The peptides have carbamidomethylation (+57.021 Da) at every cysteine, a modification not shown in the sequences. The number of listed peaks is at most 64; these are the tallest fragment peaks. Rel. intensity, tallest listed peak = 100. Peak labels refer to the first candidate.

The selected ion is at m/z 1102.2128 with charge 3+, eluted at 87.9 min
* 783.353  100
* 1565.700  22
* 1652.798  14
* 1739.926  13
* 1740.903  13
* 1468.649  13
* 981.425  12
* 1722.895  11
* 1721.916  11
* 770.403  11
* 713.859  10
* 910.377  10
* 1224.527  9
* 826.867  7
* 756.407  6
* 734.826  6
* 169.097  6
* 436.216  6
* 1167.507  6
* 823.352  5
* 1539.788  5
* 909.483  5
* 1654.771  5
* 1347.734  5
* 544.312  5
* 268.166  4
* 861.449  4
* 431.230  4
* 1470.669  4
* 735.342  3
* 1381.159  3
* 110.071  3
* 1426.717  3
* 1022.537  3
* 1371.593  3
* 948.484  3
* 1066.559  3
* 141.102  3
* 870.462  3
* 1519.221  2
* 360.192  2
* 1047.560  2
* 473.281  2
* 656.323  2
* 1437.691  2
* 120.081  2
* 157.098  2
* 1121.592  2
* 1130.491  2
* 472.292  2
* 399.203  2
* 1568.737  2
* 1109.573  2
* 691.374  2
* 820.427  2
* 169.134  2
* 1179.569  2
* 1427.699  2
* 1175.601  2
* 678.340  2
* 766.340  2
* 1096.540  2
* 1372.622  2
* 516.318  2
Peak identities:
436.216 → y4
766.340 → y7
823.352 → y8
910.377 → y9
981.425 → y10
1167.507 → y11
1224.527 → y12
1371.593 → y13
1468.649 → y14
734.826 → y14(2+)
1565.700 → y15
783.353 → y15(2+)
826.867 → y16(2+)
1381.159 → y25(2+)
1437.691 → y26(2+)
1519.221 → y27(2+)
169.097 → b2
268.166 → b3
431.230 → b4
544.312 → b5
691.374 → b6
820.427 → b7
948.484 → b8
1047.560 → b9
1175.601 → b10
1426.717 → b12
713.859 → b12(2+)
1539.788 → b13
770.403 → b13(2+)
1739.926 → b15
870.462 → b15(2+)
1372.622 → y25-NH3(2+)
1721.916 → b15-H2O
1722.895 → b15-NH3
861.449 → b15-H2O(2+)
141.102 → a2
516.318 → a5
1096.540 → p-NH3(3+)
1652.798 → p(2+)
360.192 → int. PVY
399.203 → int. PPFG
656.323 → int. PPFGWA
110.071 → immonium H
120.081 → immonium F
Best hit: APVYLFEQVQHNLLSPPFGWASGSQDSSSR
Confidence: 99%
PTMs: none
Calculated monoisotopic mass: 3303.5949 Da
Precursor error: +6.6 ppm
Explained intensity: 83%
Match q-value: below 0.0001
Protein: E3 ubiquitin-protein ligase UBR4 (Ubr4, A2AN08)

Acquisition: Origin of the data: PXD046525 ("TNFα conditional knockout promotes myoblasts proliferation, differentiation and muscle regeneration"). Species sampled: Mus musculus. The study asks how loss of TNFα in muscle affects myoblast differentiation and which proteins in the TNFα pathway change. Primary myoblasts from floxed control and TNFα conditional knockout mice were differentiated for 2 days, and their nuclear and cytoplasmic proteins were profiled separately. Sample details: material: primary myoblasts; genotype: floxed control (Tnf flox); time: 2 days differentiation; extract: cytoplasmic protein fraction. The sample was digested using trypsin. Spectra were recorded on Orbitrap Exploris 480 using HCD fragmentation.